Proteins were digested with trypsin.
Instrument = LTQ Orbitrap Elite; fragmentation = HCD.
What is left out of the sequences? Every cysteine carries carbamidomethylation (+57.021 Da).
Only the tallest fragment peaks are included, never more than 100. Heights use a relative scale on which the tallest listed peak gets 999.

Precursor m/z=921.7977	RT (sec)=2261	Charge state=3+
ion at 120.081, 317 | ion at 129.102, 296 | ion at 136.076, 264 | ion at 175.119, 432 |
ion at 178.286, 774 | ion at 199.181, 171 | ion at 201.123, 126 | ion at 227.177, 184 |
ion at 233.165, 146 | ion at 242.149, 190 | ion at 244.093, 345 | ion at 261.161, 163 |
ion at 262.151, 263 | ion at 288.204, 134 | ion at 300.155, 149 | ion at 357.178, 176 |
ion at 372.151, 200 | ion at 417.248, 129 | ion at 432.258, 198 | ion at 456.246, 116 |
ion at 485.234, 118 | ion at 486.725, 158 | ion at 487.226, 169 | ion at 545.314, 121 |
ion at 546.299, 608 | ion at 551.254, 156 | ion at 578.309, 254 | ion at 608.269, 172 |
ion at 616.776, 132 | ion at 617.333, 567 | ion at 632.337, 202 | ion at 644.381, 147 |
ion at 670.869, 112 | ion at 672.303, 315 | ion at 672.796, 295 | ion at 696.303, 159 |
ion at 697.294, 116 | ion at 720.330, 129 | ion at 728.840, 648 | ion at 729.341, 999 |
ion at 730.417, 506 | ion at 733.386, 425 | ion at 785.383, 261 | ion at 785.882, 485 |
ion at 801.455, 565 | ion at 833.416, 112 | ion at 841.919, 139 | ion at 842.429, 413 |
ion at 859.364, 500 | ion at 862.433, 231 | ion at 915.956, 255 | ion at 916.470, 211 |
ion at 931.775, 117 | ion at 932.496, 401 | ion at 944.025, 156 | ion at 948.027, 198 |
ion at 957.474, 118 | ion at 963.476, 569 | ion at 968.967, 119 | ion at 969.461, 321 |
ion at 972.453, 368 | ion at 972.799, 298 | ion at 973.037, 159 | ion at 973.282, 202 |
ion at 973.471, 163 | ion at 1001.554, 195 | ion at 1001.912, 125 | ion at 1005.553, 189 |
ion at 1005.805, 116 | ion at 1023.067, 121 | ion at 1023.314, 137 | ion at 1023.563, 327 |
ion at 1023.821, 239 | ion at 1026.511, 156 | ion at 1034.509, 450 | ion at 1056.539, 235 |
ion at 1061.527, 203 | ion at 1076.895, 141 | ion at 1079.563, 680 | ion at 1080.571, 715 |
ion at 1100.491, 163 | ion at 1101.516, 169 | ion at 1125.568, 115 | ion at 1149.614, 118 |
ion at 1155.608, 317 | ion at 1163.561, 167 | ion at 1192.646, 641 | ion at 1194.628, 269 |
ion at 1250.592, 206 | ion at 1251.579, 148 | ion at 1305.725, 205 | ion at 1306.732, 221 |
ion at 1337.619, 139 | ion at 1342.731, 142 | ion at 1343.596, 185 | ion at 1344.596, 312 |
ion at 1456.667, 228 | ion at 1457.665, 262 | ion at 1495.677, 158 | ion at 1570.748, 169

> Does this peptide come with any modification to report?
Negative.

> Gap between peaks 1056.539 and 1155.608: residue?
Peak-to-peak difference 99.069; matches valine (V), residue mass 99.068.

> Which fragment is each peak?
y1 at 175.12; y2 at 288.20; y3 at 417.25; b5 at 456.25; y5 at 632.34; y6 at 733.39; y7 at 862.43; b9 at 957.47; y8 at 963.48; y9 at 1034.51; b10 at 1056.54; b11 at 1155.61; y10 at 1163.56; y11 at 1250.59; y12 at 1337.62; y14 at 1495.68

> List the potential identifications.
LGVADIIDCVVLASSSEATETSQELR
Confidence: 99%

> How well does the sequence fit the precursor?
+2.5 ppm, based on a calculated m/z of 921.7954.

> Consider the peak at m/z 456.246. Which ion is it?
What appears at m/z 456.246 is b5, namely the first 5 residues (LGVAD), charge 1+.

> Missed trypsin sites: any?
It has none.

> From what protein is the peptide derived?
NFATC2-interacting protein (Nfatc2ip, O09130), residues 317 to 342.